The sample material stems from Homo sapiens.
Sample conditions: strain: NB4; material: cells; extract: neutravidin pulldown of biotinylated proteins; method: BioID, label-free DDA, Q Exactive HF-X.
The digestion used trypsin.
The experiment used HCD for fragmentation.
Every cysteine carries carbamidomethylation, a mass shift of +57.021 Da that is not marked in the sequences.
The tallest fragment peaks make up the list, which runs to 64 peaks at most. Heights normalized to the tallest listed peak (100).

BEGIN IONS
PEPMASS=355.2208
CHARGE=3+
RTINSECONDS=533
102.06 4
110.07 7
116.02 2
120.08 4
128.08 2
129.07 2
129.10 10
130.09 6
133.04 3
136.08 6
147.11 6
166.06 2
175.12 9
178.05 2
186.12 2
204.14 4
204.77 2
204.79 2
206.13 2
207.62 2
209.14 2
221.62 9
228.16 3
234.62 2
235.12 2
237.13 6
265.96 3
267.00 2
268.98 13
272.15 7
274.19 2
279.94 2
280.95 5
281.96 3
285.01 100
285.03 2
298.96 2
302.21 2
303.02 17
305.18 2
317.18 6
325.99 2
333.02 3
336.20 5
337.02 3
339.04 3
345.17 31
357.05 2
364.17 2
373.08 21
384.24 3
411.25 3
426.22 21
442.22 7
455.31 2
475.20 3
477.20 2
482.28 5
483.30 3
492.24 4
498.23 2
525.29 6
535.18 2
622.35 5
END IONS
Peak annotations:
mz,ion
175.12,y1 +R
274.19,y2 +V
411.25,y3 +H
206.13,y3++
482.28,y4 +A
384.24,b3 +VRQ
483.30,b4 +V
455.31,a4
110.07,imm. H
Potential peptides: {"VRQVVAHVR": "90%"}
Elemental formula: C46H82N18O11; Measured neutral mass: 1062.641 Da; Residues whose order the peaks leave open: V1-Q3
Likely also present: RMGPPVGGHR [z=3] - b3 345.17, y4 426.22, b4 442.22, y5 525.29, y6 622.35